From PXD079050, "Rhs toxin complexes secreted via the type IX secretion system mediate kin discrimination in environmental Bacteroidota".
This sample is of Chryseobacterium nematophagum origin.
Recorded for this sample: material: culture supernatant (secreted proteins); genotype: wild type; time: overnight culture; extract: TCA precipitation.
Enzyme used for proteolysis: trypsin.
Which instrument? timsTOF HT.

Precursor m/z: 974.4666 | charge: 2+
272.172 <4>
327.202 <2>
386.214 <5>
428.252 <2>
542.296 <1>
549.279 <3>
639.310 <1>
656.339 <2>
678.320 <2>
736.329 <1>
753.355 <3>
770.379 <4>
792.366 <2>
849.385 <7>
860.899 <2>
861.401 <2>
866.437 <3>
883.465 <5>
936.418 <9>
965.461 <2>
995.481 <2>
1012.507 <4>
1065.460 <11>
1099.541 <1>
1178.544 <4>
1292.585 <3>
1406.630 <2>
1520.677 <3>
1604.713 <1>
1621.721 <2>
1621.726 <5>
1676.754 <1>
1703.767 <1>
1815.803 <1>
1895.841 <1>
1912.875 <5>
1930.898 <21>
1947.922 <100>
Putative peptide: INVTNNNLESGNEYNPR (almost certain, 99%)
Formula: C80H126N26O31
Calculated monoisotopic mass: 1946.9082 Da
Intensity explained: 85%
Explained peaks: 1947.92 [prec] | 1065.46 [y9] | 936.42 [y8] | 849.39 [y7] | 883.47 [b8] | 386.21 [y3] | 272.17 [y2] | 1012.51 [b9] | 1178.54 [y10] | 770.38 [b7] | 549.28 [y4] | 1520.68 [y13] | 866.44 [b8-NH3] | 1292.59 [y11] | 753.36 [b7-NH3] | 327.20 [b3] | 1406.63 [y12] | 656.34 [b6] | 861.40 [y15++ M+1] | 428.25 [b4] | 1621.72 [y14] | 678.32 [y5] | 995.48 [b9-NH3] | 860.90 [y15++] | 792.37 [y6] | 965.46 [prec-H2O++] | 1099.54 [b10] | 1703.77 [y15-NH3] | 639.31 [b6-NH3] | 1676.75 [b15] | 542.30 [b5]